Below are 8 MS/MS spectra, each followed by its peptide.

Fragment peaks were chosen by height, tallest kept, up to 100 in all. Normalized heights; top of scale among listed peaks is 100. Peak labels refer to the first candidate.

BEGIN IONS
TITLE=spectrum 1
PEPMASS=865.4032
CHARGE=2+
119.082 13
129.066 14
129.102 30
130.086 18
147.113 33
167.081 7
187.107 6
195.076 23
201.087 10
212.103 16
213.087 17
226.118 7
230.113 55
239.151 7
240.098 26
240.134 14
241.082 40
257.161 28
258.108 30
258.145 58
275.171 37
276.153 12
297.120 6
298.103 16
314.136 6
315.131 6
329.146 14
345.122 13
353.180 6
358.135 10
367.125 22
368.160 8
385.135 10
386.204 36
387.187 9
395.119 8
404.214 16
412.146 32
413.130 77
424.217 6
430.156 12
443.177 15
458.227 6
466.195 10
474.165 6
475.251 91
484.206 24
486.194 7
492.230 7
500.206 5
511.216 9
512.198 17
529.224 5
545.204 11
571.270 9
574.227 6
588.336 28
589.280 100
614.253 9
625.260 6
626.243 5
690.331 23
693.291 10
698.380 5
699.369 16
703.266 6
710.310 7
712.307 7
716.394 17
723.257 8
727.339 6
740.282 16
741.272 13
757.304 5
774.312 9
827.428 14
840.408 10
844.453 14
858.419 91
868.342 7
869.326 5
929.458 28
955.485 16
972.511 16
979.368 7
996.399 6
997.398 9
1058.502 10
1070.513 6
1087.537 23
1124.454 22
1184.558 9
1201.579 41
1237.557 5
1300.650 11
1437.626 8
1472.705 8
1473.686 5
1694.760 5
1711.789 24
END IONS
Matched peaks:
129.102 y1-18
130.086 y1-17
147.113 y1
201.087 internal AE
230.113 a2
240.098 b2-18
241.082 b2-17
257.161 y2-18
258.108 b2
258.145 y2-17
275.171 y2
297.120 b3-18
298.103 b3-17
315.131 b3
329.146 internal DVN
358.135 internal NDQ
386.204 y3-18
387.187 y3-17
404.214 y3
412.146 b4-18
413.130 b4-17
430.156 b4
458.227 y4-17
475.251 y4
486.194 internal NDQQ
500.206 internal DQQQ
511.216 b5-18
512.198 b5-17
529.224 b5
588.336 y5
625.260 b6-18
626.243 b6-17
698.380 y6-18
699.369 y6-17
716.394 y6
740.282 b7-18
741.272 b7-17
827.428 y7-17
844.453 y7
868.342 b8-18
869.326 b8-17
955.485 y8-17
972.511 y8
996.399 b9-18
1070.513 y9-17
1087.537 y9
1124.454 b10-18
1184.558 y10-17
1201.579 y10
1300.650 y11
1437.626 b13-18
1472.705 y13
Leading candidate: QEGDVNDQQQIAEQK (firm, 99%)
Mass error: +0.2 ppm | Intensity explained: 61% | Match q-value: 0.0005 | Order not shown by the fragments: Q1-E2

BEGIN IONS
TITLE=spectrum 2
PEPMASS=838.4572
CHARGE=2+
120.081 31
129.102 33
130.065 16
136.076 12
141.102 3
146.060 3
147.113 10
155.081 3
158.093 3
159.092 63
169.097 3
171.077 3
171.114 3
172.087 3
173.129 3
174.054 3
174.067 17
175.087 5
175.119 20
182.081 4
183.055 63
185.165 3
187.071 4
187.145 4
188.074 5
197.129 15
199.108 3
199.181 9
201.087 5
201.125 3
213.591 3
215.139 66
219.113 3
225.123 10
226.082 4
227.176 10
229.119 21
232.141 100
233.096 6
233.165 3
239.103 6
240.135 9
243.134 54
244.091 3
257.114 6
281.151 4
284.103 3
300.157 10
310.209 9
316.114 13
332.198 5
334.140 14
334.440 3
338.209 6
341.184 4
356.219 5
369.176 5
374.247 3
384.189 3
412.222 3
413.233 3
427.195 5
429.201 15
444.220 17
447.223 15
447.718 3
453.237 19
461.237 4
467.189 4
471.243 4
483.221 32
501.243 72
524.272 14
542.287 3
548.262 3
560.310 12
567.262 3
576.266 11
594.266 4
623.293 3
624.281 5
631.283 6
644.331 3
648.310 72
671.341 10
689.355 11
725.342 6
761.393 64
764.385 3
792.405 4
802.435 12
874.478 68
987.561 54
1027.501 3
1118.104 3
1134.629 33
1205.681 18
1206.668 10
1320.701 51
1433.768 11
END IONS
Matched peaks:
120.081 imm. F
155.081 internal GP
158.093 y1-17
175.119 y1
187.071 internal DA
199.181 internal LI-28
201.125 internal ID-28
215.139 a2
219.113 internal AF
225.123 b2-18
227.176 internal LI
229.119 internal ID
232.141 y2
243.134 b2
300.157 internal IDA
332.198 internal AFL
334.140 internal DAF
338.209 b3-18
356.219 b3
374.247 internal FLL
427.195 y4-17
444.220 y4
447.223 internal IDAF
453.237 b4-18
471.243 b4
501.243 y5
524.272 b5-18
542.287 b5
631.283 y6-17
648.310 y6
671.341 b6-18
689.355 b6
761.393 y7
802.435 b7
874.478 y8
987.561 y9
1134.629 y10
1205.681 y11
1320.701 y12
1433.768 y13
Leading candidate: ELIDAFLLLFGPDGR (firm, 99%)
Mass error: +1.0 ppm | Intensity explained: 65% | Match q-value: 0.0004 | Order not shown by the fragments: E1-L2, P12-D13

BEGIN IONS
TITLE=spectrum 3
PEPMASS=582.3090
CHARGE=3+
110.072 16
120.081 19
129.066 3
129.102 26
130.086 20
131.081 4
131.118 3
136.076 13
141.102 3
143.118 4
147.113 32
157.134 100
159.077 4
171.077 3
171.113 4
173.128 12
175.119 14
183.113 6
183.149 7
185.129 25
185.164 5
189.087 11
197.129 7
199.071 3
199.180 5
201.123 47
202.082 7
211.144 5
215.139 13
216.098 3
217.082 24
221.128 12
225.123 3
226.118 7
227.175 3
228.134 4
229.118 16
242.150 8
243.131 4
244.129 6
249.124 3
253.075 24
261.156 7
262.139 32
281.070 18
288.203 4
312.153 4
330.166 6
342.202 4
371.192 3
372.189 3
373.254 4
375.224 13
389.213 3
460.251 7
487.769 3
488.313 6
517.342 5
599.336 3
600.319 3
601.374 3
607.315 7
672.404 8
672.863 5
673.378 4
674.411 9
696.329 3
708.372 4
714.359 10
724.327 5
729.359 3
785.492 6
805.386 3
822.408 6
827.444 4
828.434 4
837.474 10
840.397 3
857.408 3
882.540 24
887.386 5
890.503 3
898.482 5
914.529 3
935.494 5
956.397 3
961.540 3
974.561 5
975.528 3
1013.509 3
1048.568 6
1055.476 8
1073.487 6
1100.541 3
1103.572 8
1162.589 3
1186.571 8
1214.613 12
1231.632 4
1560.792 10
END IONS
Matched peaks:
110.072 imm. H
129.102 y1-18
130.086 y1-17
136.076 imm. Y
147.113 y1
157.134 a2
185.129 b2
244.129 y2-18
262.139 y2
312.153 internal LSE-18
330.166 internal LSE
342.202 internal LLD
371.192 internal EIQ
375.224 y3
487.769 y8^2+
488.313 y4
607.315 y10-18^2+
672.863 y11^2+
674.411 y6
828.434 y14-18^2+
837.474 y7
1103.572 y9
1214.613 y10-17
1231.632 y10
1560.792 y13
Leading candidate: ALSEIQEHYSVLLDK (firm, 99%)
Mass error: +0.5 ppm | Intensity explained: 42% | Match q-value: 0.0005 | Order not shown by the fragments: A1-L2, S3-E4, S10-V11

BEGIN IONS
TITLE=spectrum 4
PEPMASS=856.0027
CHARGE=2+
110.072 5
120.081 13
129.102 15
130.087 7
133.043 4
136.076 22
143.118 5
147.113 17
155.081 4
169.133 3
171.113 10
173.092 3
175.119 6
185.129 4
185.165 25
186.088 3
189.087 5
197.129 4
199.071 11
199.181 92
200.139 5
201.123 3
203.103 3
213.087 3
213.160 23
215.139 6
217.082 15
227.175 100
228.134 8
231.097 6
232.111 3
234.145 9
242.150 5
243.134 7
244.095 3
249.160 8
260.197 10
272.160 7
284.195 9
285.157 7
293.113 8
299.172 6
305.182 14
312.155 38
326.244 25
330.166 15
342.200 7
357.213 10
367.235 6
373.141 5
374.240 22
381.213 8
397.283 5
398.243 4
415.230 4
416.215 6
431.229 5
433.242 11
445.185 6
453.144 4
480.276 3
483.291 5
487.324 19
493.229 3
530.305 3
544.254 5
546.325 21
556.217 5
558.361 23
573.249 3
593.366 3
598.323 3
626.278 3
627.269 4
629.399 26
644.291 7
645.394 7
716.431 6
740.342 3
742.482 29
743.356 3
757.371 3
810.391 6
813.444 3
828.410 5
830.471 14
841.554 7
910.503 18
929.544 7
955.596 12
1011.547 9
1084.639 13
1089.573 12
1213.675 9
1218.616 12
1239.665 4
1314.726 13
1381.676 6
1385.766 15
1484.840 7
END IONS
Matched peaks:
129.102 y1-18
130.087 y1-17
143.118 internal VA-28
147.113 y1
155.081 internal AT-18
171.113 internal VA
173.092 internal AT
185.129 internal LA
185.165 internal IV-28
199.181 a2
200.139 internal LN-28
203.103 internal TE-28
213.087 internal TE-18
213.160 internal IV
227.175 b2
228.134 internal LN
231.097 internal TE
244.095 internal EN
260.197 y2
272.160 internal VAT
284.195 internal IVA
299.172 internal ALN
326.244 b3
357.213 y3-17
374.240 y3
397.283 b4
487.324 y4
558.361 y5
629.399 y6
742.482 y7
841.554 y8
955.596 y9
1084.639 y10
1213.675 y11
1314.726 y12
1385.766 y13
1484.840 y14
Leading candidate: IIVATEENVLAALNLK (firm, 99%)
Mass error: -1.1 ppm | Intensity explained: 56% | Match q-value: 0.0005 | Order not shown by the fragments: none

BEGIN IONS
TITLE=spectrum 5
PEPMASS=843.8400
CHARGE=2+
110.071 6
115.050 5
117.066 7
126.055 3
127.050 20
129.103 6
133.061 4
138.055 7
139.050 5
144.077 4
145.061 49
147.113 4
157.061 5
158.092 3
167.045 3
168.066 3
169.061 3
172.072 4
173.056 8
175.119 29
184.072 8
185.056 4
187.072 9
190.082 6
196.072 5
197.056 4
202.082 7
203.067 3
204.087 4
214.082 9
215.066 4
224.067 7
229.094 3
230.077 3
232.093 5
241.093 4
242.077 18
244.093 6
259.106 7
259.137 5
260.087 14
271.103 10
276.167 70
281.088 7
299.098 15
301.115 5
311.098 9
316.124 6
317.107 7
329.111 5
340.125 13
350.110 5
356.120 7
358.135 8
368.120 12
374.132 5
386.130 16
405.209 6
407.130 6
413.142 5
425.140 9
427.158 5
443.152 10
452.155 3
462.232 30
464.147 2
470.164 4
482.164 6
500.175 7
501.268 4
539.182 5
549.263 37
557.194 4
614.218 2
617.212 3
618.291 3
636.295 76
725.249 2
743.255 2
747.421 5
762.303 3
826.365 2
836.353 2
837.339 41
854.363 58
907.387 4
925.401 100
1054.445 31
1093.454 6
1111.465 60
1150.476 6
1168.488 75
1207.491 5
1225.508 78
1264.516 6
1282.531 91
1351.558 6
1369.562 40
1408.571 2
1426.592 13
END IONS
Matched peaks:
158.092 y1-17
175.119 y1
202.082 a2
230.077 b2
259.137 y2-17
276.167 y2
299.098 b3-18
317.107 b3
Leading candidate: NDSDFVSSDDDDVTR (good, 90%)
Mass error: +0.1 ppm | Intensity explained: 10% | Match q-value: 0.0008 | Order not shown by the fragments: N1-D2, D4-V13

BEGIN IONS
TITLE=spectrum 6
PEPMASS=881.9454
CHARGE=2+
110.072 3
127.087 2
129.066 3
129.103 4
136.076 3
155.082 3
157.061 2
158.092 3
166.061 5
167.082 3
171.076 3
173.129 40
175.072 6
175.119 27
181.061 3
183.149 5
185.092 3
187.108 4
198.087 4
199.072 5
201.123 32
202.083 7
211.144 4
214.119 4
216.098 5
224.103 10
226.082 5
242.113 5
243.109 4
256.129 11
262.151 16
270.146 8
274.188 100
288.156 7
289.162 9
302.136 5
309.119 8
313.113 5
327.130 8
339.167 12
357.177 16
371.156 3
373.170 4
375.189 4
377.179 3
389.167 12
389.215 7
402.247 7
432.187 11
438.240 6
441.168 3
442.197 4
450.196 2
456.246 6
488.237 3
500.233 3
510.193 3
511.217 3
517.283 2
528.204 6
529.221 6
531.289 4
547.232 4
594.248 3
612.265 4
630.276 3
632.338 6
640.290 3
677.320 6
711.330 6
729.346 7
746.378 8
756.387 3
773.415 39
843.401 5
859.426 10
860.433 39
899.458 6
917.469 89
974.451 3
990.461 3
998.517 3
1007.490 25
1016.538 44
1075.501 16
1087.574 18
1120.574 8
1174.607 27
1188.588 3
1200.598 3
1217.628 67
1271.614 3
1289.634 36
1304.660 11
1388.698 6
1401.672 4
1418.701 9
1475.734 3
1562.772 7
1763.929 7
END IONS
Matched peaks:
157.061 internal SS-18
158.092 y1-17
167.082 internal SP-18
173.129 a2
175.072 internal SS
175.119 y1
185.092 internal SP
187.108 internal VS
201.123 b2
224.103 internal GSP-18
242.113 internal GSP
270.146 b3-18
274.188 y2
288.156 b3
302.136 internal SVD
357.177 b4-18
373.170 internal VDSA
375.189 b4
389.167 internal SSVD
389.215 y3
456.246 b5-18
500.233 internal PSSID
729.346 b8-18
756.387 y7-17
773.415 y7
899.458 y9-18
917.469 y9
1016.538 y10
1087.574 y11
1174.607 y12
1271.614 y13-18
1289.634 y13
1388.698 y14
1475.734 y15
1562.772 y16
Leading candidate: TVSSVDSAVGSPSSIDVR (firm, 99%)
Mass error: +1.0 ppm | Intensity explained: 56% | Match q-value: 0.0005 | Order not shown by the fragments: T1-V2, G10-S11, P12-I15

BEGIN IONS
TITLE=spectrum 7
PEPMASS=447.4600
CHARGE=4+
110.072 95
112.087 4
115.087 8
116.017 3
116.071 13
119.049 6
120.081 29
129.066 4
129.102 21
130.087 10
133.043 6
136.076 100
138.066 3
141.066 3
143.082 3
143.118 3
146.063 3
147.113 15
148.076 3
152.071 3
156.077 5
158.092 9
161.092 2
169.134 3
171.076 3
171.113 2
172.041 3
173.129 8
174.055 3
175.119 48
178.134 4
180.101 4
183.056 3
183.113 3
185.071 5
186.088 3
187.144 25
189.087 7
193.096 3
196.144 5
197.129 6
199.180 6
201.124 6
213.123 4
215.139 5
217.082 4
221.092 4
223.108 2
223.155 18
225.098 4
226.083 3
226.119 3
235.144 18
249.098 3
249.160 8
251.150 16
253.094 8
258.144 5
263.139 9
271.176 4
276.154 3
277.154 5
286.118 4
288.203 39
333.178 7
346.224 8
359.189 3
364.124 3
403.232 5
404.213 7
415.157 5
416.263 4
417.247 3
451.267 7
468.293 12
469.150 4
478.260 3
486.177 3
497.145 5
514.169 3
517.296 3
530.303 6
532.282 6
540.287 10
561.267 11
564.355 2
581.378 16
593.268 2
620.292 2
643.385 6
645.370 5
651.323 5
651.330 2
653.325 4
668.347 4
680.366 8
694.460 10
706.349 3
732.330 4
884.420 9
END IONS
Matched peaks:
110.072 imm. H
112.087 imm. R-17
133.043 a1
136.076 imm. Y
158.092 y1-17
175.119 y1
271.176 y2-17
288.203 y2
333.178 y8^3+
403.232 y3
486.177 a4
514.169 b4
540.287 y4
651.323 y5-17
668.347 y5
884.420 y7
Leading candidate: C[Carbamidomethyl]TDHYLLSEQHDIR (firm, 99%)
Mass error: +0.3 ppm | Intensity explained: 40% | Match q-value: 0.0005 | Order not shown by the fragments: C1-H4, Y5-L6, S8-E9

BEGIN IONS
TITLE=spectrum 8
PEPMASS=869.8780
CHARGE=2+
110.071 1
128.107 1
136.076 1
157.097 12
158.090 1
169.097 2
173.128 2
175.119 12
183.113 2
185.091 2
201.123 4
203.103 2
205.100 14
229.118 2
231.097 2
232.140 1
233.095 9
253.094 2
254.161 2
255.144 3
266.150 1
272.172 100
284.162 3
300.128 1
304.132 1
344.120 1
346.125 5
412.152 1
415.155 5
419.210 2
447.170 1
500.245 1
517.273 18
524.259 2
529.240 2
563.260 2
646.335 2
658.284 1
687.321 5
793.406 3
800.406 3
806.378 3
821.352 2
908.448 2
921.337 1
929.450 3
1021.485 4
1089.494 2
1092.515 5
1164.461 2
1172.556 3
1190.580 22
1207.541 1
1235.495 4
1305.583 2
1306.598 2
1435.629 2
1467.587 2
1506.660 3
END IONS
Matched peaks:
110.071 imm. H
136.076 imm. Y
158.090 y1-17
175.119 y1
205.100 a2
233.095 b2
253.094 internal HD
254.161 y2-18
255.144 y2-17
272.172 y2
300.128 internal AGGN
304.132 b3
344.120 internal GGND
524.259 y4
529.240 internal IYHD
687.321 y5
800.406 y6
921.337 b9-18
929.450 y7
1092.515 y8
1207.541 y9
1435.629 y12
1467.587 b13
1506.660 y13
Leading candidate: TMAGGNDYEIYHDPR (firm, 99%)
Mass error: -0.1 ppm | Intensity explained: 59% | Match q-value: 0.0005 | Order not shown by the fragments: T1-M2, G4-N6, H12-D13

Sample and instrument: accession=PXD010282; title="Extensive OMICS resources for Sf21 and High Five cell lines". The study's record names Spodoptera frugiperda and Trichoplusia ni. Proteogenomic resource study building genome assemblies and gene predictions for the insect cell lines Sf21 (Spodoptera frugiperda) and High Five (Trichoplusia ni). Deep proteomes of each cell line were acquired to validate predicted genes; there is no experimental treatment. Proteins were digested with trypsin. These are deconvoluted peaks, so an ion of higher charge, the precursor included, can appear at its 1+ m/z.